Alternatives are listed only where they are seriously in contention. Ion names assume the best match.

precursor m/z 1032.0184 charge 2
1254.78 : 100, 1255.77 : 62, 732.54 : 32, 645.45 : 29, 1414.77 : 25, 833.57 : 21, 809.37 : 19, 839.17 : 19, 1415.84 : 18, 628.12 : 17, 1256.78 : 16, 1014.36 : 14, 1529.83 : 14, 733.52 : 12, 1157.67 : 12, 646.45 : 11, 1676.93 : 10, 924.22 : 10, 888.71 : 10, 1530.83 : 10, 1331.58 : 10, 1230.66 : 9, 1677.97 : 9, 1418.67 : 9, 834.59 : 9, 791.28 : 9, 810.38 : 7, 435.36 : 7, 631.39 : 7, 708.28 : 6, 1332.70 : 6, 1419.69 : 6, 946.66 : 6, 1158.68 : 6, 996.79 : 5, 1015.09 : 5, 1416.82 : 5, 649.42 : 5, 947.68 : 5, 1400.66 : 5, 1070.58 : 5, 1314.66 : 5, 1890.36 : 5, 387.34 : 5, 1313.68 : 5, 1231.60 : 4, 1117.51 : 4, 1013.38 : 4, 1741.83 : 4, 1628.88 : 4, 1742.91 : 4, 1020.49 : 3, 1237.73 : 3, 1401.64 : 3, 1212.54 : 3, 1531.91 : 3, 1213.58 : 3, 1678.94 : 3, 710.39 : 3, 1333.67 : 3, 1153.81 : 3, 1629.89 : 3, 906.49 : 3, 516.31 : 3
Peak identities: 435.36 is y3 +LFR, 645.45 is y5 +PI, 732.54 is y6 +S, 833.57 is y7 +T, 946.66 is y8 +L, 1157.67 is y10 +PN, 1254.78 is y11 +P, 628.12 is y11++, 1414.77 is y12 +C[Carbamidomethyl], 1529.83 is y13 +D, 1676.93 is y14 +F, 839.17 is y14++, 888.71 is y15++ +V, 924.22 is y16++ +A, 387.34 is b4, 649.42 is b6 +FD, 809.37 is b7 +C[Carbamidomethyl], 906.49 is b8 +P, 1117.51 is b10 +PN, 1230.66 is b11 +L, 1331.58 is b12 +T, 1418.67 is b13 +S, 1628.88 is b15 +PI, 1741.83 is b16 +L, 1237.73 is y11-NH3, 516.31 is b5-H2O, 631.39 is b6-H2O, 791.28 is b7-H2O, 1212.54 is b11-H2O, 1313.68 is b12-H2O, 1314.66 is b12-NH3, 1400.66 is b13-H2O, 646.45 is y5 isotope, 733.52 is y6 isotope, 810.38 is b7 isotope, 834.59 is y7 isotope, 1158.68 is y10 isotope, 1231.60 is b11 isotope, 1255.77 is y11 isotope, 1332.70 is b12 isotope, 1415.84 is y12 isotope, 1419.69 is b13 isotope, 1530.83 is y13 isotope, 1629.89 is b15 isotope, 1677.97 is y14 isotope, 1742.91 is b16 isotope
Best hit: SEAVFDC[Carbamidomethyl]PPNLTSPILFR, secure
PTMs: carbamidomethylation on C7; Formula: C93H143N23O28S; Precursor mass error: +1.4 ppm; Explained intensity: 86%; Residues whose order the peaks leave open: S1-E2, P9-N10, P14-I15, F17-R18

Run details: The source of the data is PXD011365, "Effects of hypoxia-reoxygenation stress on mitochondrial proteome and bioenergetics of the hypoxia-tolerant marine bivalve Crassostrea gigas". The sample was prepared from Magallana gigas. Recorded for this sample: material: gill mitochondria; extract: phosphoprotein-enriched mitochondrial proteins. The proteins underwent trypsin digestion. Fragment masses are of low resolution, good to about 0.5 m/z.